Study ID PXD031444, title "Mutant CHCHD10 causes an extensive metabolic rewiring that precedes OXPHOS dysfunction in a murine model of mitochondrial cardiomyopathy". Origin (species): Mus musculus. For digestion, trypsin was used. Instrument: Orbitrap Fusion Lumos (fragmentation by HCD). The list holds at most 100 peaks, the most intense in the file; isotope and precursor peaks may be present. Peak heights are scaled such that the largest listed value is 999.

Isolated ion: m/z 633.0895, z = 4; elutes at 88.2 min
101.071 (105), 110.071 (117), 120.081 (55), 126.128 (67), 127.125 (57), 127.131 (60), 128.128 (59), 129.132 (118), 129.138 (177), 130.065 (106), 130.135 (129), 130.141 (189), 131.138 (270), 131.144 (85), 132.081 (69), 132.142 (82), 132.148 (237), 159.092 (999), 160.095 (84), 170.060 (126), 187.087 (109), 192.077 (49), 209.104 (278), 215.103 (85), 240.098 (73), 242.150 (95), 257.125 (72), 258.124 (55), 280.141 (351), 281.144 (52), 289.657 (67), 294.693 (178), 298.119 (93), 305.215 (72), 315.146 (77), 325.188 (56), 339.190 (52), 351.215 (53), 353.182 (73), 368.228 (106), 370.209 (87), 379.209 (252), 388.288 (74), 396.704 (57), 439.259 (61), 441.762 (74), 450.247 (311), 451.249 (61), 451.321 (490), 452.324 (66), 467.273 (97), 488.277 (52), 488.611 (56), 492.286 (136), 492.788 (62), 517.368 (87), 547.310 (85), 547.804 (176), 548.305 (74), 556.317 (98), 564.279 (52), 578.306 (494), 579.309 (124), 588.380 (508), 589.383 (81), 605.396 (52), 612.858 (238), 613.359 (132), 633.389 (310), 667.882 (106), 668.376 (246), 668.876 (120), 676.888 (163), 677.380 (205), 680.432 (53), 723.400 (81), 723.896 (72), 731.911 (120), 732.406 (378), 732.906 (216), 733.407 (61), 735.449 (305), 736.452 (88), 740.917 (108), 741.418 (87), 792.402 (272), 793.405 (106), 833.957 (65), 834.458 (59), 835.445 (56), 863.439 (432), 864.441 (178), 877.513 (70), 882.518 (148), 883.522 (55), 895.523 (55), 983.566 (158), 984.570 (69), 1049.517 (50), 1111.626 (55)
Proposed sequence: AHAVAQVDAWQQLQTFFHK[+304.2071]
Certainty: near certain
Modified residues: a TMTpro tag on K19 | Molecular formula: C111[13C]7H174N30[15N]2O30 | Share of listed intensity explained: 86% | Backbone bonds with an ion: 17 of 18 | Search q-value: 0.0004 | Protein: Acyl-coenzyme A thioesterase 2, mitochondrial (Acot2, Q9QYR9) | Species: Mus musculus | Measured neutral mass: 2528.329 Da
Fragment assignments: 101.071 is Q immonium, 110.071 is H immonium, 120.081 is F immonium, 126.128 is tag reporter, 127.125 is tag reporter, 127.131 is tag reporter, 128.128 is tag reporter, 129.132 is tag reporter, 129.138 is tag reporter, 130.135 is tag reporter, 130.141 is tag reporter, 131.138 is tag reporter, 131.144 is tag reporter, 132.142 is tag reporter, 132.148 is tag reporter, 159.092 is W immonium, 160.095 is W immonium 13C, 209.104 is b2, 215.103 is internal VD, 242.150 is internal QL, 257.125 is internal QQ, 258.124 is internal AW, 280.141 is b3, 281.144 is b3 13C, 289.657 is b6++, 294.693 is y2++, 305.215 is tag ion, 315.146 is internal WQ, 339.190 is b7++, 351.215 is a4, 368.228 is y3++, 370.209 is internal QQL, 379.209 is b4, 396.704 is b8++, 441.762 is y4++, 450.247 is b5, 451.249 is b5 13C, 451.321 is y1, 452.324 is y1 13C, 492.286 is y5++, 492.788 is y5++ 13C, 547.310 is y6-H2O++, 547.804 is y6-NH3++, 548.305 is y6-NH3++ 13C, 556.317 is y6++, 578.306 is b6, 579.309 is b6 13C, 588.380 is y2, 589.383 is y2 13C, 612.858 is y7++, 613.359 is y7++ 13C, 667.882 is y8-H2O++, 668.376 is y8-NH3++, 668.876 is y8-NH3++ 13C, 676.888 is y8++, 677.380 is b7, 731.911 is y9-H2O++, 732.406 is y9-NH3++, 732.906 is y9-NH3++ 13C, 733.407 is y9-NH3++ 13C2, 735.449 is y3, 736.452 is y3 13C, 740.917 is y9++, 741.418 is y9++ 13C, 792.402 is b8, 793.405 is b8 13C, 833.957 is y10++, 834.458 is y10++ 13C, 835.445 is a9, 863.439 is b9, 864.441 is b9 13C, 882.518 is y4, 883.522 is y4 13C, 983.566 is y5, 984.570 is y5 13C, 1049.517 is b10, 1111.626 is y6